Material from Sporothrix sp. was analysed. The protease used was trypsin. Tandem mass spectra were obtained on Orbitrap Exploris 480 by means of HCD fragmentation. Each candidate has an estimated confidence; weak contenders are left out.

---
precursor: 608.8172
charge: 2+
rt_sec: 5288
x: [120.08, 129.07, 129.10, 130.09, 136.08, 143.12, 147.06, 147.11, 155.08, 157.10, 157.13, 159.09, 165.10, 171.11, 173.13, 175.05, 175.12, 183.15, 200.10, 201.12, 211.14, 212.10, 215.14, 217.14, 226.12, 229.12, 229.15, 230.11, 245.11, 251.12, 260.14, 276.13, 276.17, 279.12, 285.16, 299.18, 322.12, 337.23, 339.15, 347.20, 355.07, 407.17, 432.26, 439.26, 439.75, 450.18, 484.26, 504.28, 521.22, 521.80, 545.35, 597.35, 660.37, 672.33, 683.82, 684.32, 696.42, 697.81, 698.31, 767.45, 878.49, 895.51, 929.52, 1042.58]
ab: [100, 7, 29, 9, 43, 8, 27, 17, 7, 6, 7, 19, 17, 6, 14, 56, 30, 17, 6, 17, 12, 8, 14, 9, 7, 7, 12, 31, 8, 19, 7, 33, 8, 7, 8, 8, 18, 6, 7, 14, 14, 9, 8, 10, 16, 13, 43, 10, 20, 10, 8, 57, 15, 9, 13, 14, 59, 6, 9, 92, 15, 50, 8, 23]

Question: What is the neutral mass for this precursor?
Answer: Neutral mass: 1215.620 Da; formula: (m/z − 1.00728) × 2.

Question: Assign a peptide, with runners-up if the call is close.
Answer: (+43.01)-MFQAVIHATR - 90%

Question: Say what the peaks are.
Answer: 120.08 is immonium F; 143.12 is internal AV-28; 147.06 is a1; 171.11 is internal AV; 175.05 is b1; 175.12 is y1; 200.10 is internal QA; 276.13 is internal FQ; 276.17 is y2; 299.18 is y5(2+); 322.12 is b2; 347.20 is y3; 439.26 is y8-18(2+); 439.75 is y8-17(2+); 450.18 is b3; 484.26 is y4; 521.22 is b4; 521.80 is y9(2+); 597.35 is y5; 696.42 is y6; 767.45 is y7; 878.49 is y8-17; 895.51 is y8; 1042.58 is y9

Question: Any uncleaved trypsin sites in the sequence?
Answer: None.

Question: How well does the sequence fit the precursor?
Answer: m/z (calc) = 608.8164; error = +1.3 ppm.

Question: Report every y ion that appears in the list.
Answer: y1, y2, y3, y4, y5, y6, y7, y8 and y9.